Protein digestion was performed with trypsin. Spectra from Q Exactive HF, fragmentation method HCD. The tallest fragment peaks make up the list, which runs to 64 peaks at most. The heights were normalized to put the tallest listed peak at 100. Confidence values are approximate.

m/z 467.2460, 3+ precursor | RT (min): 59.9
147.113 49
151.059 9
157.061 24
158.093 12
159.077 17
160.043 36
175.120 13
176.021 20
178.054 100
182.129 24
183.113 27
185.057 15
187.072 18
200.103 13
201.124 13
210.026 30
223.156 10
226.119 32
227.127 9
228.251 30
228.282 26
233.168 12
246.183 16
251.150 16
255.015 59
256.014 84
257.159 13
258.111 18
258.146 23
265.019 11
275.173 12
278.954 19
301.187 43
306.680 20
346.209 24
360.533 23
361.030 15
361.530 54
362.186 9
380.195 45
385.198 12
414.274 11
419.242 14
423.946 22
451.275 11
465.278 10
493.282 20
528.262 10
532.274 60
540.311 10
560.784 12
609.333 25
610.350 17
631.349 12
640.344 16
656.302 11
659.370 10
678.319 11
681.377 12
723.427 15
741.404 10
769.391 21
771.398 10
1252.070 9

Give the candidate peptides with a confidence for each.
LEHLFEVGEAQK
Confidence in the match: 99%

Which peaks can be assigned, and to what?
532.274	y5
147.113	y1
380.195	b3
346.209	y3
258.146	y2-NH3
769.391	b6
493.282	b4
258.111	int. GEA
640.344	b5
257.159	y2-H2O
631.349	y6
385.198	b6^2
275.173	y2
362.186	b3-H2O